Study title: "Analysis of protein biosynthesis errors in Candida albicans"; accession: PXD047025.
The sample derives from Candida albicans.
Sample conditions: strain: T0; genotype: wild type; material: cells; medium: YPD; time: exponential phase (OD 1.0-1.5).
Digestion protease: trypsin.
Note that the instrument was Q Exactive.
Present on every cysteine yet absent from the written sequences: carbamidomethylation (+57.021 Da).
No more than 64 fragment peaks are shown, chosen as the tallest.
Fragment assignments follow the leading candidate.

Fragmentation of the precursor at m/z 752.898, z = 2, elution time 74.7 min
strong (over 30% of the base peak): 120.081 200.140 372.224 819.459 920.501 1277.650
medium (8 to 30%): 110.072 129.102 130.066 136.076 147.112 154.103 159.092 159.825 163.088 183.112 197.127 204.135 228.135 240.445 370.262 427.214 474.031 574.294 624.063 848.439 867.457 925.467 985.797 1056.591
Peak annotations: {"immonium F": 120.081, "y1-H2O+": 129.102, "y1+": 147.112, "a2+": 200.140, "b2+": 228.135, "y7+": 819.459, "y8+": 920.501, "y11+": 1277.650}
Candidate: NIEDLTPLTDFVK
Probability correct: 90%
Formula: C68H109N15O23; Intensity explained: 43%; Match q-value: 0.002; Protein match: Flavohemoprotein (YHB1, Q59MV9); Location: 75-87; Protein's organism: Candida albicans; Neutral mass: 1503.781 Da